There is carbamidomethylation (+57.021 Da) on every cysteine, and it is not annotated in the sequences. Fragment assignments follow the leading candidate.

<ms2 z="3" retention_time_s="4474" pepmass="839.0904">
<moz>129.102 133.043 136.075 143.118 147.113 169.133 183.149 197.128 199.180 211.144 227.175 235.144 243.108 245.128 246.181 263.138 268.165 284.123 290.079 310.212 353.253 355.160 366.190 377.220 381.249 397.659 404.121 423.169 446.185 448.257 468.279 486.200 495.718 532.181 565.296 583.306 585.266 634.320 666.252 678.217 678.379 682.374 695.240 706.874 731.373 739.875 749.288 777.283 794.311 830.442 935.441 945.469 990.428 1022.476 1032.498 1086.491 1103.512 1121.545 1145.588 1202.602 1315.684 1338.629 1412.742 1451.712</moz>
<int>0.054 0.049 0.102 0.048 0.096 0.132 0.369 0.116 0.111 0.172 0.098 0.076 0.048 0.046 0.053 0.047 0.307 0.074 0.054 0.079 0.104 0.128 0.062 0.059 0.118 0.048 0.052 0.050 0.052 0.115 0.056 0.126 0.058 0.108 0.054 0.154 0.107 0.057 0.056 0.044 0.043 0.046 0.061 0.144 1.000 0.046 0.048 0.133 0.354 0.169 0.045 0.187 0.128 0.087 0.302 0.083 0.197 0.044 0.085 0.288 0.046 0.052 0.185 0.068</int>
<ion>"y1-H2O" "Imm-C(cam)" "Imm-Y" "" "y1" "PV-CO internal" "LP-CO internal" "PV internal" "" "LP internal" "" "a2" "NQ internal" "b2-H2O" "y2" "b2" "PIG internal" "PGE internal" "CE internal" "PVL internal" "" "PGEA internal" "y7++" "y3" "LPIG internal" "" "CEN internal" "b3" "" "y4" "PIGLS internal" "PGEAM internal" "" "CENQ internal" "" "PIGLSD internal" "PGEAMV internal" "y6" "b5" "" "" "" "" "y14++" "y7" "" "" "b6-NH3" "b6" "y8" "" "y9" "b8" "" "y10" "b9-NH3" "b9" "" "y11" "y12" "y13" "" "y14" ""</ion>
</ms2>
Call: VYCENQPVLPIGLSDVPGEAMVK
Conf.: 99%
Calculated monoisotopic mass: 2514.2498 Da
Explained intensity: 85%
Cleavages seen: 18 of 22
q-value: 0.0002
From protein: Casein kinase II subunit beta (LOC116304948, A0A6P8IU95)
Location: 112-134
Order taken from the database: V1-Y2, E4-N5, P7-V8, G18-E19

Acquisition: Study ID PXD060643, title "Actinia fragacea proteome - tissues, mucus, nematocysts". The sample comes from Actinia fragacea. The sample: material: nematocysts; extract: SDT buffer protein extract, trypsin digest. Enzymatic digestion was performed using trypsin. Instrument = Q Exactive HF.